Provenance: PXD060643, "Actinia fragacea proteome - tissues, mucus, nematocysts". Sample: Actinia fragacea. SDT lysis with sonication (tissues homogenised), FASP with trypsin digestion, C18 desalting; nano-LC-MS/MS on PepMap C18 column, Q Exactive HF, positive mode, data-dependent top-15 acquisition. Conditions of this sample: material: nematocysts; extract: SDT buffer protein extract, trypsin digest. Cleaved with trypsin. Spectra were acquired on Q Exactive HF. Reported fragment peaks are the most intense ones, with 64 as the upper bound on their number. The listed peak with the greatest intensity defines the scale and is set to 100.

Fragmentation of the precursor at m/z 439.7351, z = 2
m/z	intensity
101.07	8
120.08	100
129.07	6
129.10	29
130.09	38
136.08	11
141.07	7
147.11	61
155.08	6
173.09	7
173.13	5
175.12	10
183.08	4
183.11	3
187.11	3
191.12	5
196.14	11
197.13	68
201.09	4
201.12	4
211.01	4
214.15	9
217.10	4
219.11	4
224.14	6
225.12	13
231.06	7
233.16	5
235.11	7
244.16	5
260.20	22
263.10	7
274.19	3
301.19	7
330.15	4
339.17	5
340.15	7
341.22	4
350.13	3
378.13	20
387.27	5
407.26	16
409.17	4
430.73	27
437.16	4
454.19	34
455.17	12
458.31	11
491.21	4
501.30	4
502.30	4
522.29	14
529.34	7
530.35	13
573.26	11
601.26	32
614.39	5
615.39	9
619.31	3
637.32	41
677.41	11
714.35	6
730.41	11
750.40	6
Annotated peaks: 147.11 y1 +K, 260.20 y2 +I, 407.26 y3 +F, 522.29 y4 +D, 637.32 y5 +D, 750.40 y6 +L, 129.10 y1-H2O, 130.09 y1-NH3, 619.31 y5-H2O, 224.14 b2-H2O, 225.12 b2-NH3, 339.17 b3-H2O, 340.15 b3-NH3, 454.19 b4-H2O, 455.17 b4-NH3, 601.26 b5-H2O, 714.35 b6-H2O, 101.07 a1, 214.15 a2, 430.73 parent-H2O++, 231.06 int DD, 235.11 int DF-CO, 263.10 int DF, 378.13 int DDF, 491.21 int LDDF, 120.08 imm(F)
Candidate sequences:
* QLDDFIK	0.99
Mods: none | Chemical formula: C40H63N9O13 | Precursor mass error: +1.3 ppm | Matched intensity: 64% | Cleavages seen: 6 of 6 | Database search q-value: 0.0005 | Neutral mass: 877.456 Da